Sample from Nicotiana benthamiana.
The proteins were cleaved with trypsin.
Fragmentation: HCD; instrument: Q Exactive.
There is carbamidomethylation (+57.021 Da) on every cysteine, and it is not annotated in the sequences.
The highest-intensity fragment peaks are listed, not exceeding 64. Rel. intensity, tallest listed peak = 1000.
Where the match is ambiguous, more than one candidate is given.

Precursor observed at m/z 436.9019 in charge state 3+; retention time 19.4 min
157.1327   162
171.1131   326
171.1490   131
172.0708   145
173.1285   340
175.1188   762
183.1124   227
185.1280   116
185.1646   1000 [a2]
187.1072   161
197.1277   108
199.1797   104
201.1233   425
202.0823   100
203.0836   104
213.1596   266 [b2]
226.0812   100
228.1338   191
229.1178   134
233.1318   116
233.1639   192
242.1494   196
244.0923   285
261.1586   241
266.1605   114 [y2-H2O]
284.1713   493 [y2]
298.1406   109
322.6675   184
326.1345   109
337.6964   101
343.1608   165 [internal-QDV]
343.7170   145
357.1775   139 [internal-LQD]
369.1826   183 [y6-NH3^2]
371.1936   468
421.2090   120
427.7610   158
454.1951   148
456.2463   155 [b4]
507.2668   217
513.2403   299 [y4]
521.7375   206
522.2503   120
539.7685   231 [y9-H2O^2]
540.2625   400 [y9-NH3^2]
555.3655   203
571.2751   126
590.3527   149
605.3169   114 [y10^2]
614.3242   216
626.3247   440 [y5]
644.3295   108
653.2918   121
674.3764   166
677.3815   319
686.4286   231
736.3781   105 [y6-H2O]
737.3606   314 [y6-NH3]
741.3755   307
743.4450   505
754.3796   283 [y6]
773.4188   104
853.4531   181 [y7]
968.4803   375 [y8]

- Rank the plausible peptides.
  {"VLQDVQLNDHK": "99%"}

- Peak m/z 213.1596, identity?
  m/z 213.1596 is identified as b2, representing the first 2 residues (VL), charge 1+.

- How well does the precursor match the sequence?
  The theoretical m/z is 436.9017, which gives an error of +0.4 ppm.